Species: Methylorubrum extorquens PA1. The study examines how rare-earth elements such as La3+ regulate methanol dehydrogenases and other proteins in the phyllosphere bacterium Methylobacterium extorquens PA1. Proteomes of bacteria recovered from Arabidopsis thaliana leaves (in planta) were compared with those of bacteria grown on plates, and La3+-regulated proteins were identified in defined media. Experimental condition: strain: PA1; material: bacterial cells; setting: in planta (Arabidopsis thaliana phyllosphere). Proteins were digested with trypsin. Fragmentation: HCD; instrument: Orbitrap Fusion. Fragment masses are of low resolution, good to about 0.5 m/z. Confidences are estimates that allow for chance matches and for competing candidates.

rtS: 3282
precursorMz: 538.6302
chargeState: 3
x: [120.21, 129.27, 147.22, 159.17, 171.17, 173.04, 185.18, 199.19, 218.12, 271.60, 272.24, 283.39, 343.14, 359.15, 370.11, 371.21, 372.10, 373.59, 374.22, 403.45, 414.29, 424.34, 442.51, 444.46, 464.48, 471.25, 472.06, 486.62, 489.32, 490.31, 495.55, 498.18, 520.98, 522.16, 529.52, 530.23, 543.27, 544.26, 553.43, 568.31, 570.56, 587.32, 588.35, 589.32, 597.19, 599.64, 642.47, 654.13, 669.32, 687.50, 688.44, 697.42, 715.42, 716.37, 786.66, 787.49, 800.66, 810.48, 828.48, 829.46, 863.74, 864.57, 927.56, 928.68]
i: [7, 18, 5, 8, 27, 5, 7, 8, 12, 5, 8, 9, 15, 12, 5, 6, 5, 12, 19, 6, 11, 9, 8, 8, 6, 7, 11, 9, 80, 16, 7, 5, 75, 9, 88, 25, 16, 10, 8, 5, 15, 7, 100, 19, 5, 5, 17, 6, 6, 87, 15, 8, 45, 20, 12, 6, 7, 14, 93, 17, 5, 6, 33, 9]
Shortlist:
  DGLKGDELVVVN(deam)GVAK, almost certain
Calculated monoisotopic mass: 1612.8672 Da; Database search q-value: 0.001; Observed mass: 1612.869 Da; Order not shown by the fragments: D1-G2, L3-K4, G5-E7
Fragment ions: y1 147.22, y3^2 159.17, b2 173.04, y2 218.12, y4 374.22, b4 414.29, b9^2 464.48, y5 489.32, y5 M+1 490.31, b6-18 568.31, y6 588.35, y6 M+1 589.32, y7 687.50, y7 M+1 688.44, b7-18 697.42, b7 715.42, b7 M+1 716.37, y8 786.66, y8 M+1 787.49, b8-18 810.48, b8 828.48, b8 M+1 829.46, b9 927.56, b9 M+1 928.68